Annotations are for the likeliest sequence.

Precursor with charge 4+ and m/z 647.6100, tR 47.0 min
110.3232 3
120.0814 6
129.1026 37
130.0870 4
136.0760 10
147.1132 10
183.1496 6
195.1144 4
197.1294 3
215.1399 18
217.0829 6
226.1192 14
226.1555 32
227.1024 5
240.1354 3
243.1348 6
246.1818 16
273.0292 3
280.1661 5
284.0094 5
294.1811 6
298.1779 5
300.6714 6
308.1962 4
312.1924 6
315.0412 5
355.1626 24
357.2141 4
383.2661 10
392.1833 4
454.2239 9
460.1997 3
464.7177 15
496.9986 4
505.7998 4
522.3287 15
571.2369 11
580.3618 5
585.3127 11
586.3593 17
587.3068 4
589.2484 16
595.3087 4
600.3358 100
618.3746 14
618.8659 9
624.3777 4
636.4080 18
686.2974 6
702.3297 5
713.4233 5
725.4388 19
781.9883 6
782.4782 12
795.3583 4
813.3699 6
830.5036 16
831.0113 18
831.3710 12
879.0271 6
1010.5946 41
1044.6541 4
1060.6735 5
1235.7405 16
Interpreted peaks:
y1	147.11
y2	246.18
y5	600.34
y5++	300.67
y6	713.42
y6++	357.21
y9	1010.59
y9++	505.80
y11	1235.74
y11++	618.37
y13++	725.44
y14++	781.99
y15++	830.50
y16++	879.03
y16+++	586.36
b2	243.13
b5	587.31
b6	702.33
b7	831.37
b8++	464.72
y1-H2O	129.10
y1-NH3	130.09
b7-H2O	813.37
a2	215.14
int(PP)	195.11
int(SE)	217.08
int(PQ)	226.12
int(PK)	226.16
int(EP)	227.10
int(PSL-H2O)	280.17
int(PLT-H2O)	294.18
int(PSL)	298.18
int(PPL)	308.20
int(PLT)	312.19
int(PQE)	355.16
int(PPLTL)	522.33
int(PKPSLI)	636.41
y15++ isotope	831.01
Rank 1: LEKSEDEPPLTLPKPSLIPQEVK [0.99]
Mods: none
Calculated mass: 2586.4156 Da
Mass error: -1.8 ppm
Backbone bonds with an ion: 13 of 22
Protein: Ataxin-1 (ATXN1, P54253)
Protein positions: 782-804
Protein's organism: Homo sapiens
Precursor neutral mass: 2586.411 Da
Residues the ladder does not order: L1-E2, K3-E5, T11-L12, P13-K14, P15-L17, P19-E21

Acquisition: The sample is from Homo sapiens. Cleavage enzyme: trypsin. Frag. method: HCD.